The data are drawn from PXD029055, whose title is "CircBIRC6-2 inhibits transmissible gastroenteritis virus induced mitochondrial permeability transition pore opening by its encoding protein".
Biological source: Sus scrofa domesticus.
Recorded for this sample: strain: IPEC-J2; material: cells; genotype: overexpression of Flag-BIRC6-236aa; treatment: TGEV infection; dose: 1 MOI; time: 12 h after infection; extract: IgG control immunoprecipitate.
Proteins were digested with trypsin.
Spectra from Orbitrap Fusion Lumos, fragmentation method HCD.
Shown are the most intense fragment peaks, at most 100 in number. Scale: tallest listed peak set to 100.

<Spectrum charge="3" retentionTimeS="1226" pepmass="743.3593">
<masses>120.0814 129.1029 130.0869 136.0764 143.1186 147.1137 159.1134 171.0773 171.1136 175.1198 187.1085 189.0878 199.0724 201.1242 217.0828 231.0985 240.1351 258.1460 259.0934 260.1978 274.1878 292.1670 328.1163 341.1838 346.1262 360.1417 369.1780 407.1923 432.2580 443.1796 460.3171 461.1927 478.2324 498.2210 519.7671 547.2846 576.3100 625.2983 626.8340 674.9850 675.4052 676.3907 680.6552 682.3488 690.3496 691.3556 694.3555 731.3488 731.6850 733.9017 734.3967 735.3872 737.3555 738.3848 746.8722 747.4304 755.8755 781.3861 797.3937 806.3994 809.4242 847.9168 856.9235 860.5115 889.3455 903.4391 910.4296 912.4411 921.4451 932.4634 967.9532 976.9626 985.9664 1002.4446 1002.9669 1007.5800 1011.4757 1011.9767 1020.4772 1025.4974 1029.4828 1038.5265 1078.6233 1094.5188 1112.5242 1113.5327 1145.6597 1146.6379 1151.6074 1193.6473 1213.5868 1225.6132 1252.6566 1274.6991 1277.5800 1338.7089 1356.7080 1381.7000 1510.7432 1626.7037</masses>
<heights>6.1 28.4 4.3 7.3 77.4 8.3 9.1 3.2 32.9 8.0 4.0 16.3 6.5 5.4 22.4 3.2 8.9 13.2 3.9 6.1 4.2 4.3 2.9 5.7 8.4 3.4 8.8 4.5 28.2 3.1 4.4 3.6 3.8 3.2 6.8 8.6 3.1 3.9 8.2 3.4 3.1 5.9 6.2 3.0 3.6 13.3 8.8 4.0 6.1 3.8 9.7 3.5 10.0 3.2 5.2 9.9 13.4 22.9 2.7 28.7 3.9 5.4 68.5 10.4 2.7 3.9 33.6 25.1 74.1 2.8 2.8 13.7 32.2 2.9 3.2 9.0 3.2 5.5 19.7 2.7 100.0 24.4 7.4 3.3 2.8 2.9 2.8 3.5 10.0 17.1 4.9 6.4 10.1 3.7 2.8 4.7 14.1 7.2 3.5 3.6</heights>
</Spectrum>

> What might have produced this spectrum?
GLSEETTEETLKESFDGSIR - 99%

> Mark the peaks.
120.0814	imm(F)
143.1186	a2
171.1136	b2
175.1198	y1
189.0878	int SE-CO
199.0724	int SE-H2O
201.1242	int LS
217.0828	int SE
231.0985	int ET
240.1351	b3-H2O
258.1460	b3
259.0934	int EE
328.1163	int SEE-H2O
346.1262	int SEE
360.1417	int EET
369.1780	b4-H2O
432.2580	y4
461.1927	int EETT
498.2210	b5-H2O
519.7671	y9^2+
547.2846	y5
576.3100	y10^2+
626.8340	y11^2+
682.3488	y12-H2O^2+
691.3556	y12^2+
694.3555	y6
737.3555	p-H2O^3+
746.8722	y13-H2O^2+
755.8755	y13^2+
781.3861	y7
797.3937	y14-H2O^2+
806.3994	y14^2+
847.9168	y15-H2O^2+
856.9235	y15^2+
910.4296	y8
912.4411	y16-H2O^2+
921.4451	y16^2+
976.9626	y17-H2O^2+
985.9664	y17^2+
1020.4772	y18-H2O^2+
1029.4828	y18^2+
1038.5265	y9
1151.6074	y10
1252.6566	y11
1381.7000	y12
1510.7432	y13
Probable second peptide in the scan: KYDAFLASESLIK/2 at m/z 742.91, with y1 147.1137, y2 260.1978, b2 292.1670, b3 407.1923, y4 460.3171, b4 478.2324, b5 625.2983, y6 676.3907, b6 738.3848, y7 747.4304, b7 809.4242, y8 860.5115, y9 1007.5800, b9 1025.4974, y10 1078.6233, b10 1112.5242, y11 1193.6473, b11 1225.6132, y12 1356.7080